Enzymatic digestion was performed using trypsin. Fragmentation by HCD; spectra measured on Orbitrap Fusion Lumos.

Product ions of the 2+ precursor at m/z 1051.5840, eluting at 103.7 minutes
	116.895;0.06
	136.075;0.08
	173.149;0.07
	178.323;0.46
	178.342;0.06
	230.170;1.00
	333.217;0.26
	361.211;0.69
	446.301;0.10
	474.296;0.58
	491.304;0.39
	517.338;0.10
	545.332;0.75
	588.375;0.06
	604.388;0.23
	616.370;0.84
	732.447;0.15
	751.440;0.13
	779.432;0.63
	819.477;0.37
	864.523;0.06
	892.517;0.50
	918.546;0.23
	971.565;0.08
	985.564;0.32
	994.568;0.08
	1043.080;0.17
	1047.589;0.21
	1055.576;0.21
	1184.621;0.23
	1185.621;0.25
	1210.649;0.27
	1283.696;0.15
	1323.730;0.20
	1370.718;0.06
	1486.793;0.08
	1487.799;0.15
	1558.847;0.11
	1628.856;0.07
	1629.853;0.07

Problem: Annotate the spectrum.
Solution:
mz,ion
491.304,y2
604.388,y3
732.447,y4
819.477,y5
918.546,y6
1047.589,y7
1210.649,y8
1323.730,y9
1486.793,y10
1628.856,y12
361.211,b1
474.296,b2
545.332,b3
616.370,b4
779.432,b5
892.517,b6
1055.576,b7
1184.621,b8
1283.696,b9
1370.718,b10
333.217,a1
446.301,a2
517.338,a3
588.375,a4
751.440,a5
864.523,a6
1043.080,parent-17^2+
136.075,imm(Y)
230.170,whole tag
1185.621,b8 isotope
1487.799,y10 isotope
1629.853,y12 isotope

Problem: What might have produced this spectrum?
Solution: [TMT6plex]-MLAAYLYEVSQLK[TMT6plex]D (0.99)

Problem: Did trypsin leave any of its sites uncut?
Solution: n = 1; after K13.